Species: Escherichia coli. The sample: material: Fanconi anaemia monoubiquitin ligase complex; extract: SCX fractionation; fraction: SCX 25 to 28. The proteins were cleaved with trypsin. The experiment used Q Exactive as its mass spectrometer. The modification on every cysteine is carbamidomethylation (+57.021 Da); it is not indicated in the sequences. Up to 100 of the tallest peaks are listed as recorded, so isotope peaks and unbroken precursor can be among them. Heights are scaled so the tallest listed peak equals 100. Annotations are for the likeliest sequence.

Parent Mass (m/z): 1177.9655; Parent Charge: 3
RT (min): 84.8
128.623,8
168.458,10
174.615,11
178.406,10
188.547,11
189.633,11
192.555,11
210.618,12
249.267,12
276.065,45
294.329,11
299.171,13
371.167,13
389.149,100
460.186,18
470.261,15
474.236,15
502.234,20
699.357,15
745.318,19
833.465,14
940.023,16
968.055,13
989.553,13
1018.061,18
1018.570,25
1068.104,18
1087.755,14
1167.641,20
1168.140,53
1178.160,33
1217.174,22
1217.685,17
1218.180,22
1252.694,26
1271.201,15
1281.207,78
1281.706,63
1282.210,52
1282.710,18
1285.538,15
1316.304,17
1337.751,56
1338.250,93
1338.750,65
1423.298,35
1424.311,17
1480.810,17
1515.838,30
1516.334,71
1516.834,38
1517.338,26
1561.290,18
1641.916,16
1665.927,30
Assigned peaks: 1665.927 y16, 833.465 y16²⁺, 940.023 y18²⁺, 989.553 y19²⁺, 1018.061 y20²⁺, 1167.641 y23²⁺, 1217.174 y24²⁺, 1252.694 y25²⁺, 1281.207 y26²⁺, 1337.751 y27²⁺, 1515.838 y31²⁺, 276.065 b2, 389.149 b3, 502.234 b4, 745.318 b7, 474.236 a4, 299.171 int. GAVA, 1018.570 y20²⁺ iso1, 1168.140 y23²⁺ iso1, 1217.685 y24²⁺ iso1, 1218.180 y24²⁺ iso2, 1281.706 y26²⁺ iso1, 1282.210 y26²⁺ iso2, 1282.710 y26²⁺ iso3, 1338.250 y27²⁺ iso1, 1338.750 y27²⁺ iso2, 1516.334 y31²⁺ iso1, 1516.834 y31²⁺ iso2, 1517.338 y31²⁺ iso3
Sequences that fit:
* CDLIADGIIGAVAEVGVNVPVVVRLEGNNAELGAK (confidence 90%)
Modifications: only the fixed ones
Formula: C153H259N43O50S
Monoisotopic mass: 3530.8767 Da
Error: -0.6 ppm
Matched intensity: 73%
Bond coverage: 13 of 34
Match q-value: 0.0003
From protein: Succinate--CoA ligase [ADP-forming] subunit beta (sucC, P0A838)
Location: 325-359
Protein's organism: Escherichia coli
Observed mass: 3530.875 Da
Order taken from the database: C1-D2, A5-G7, A13-V15, N18-V19, P20-K35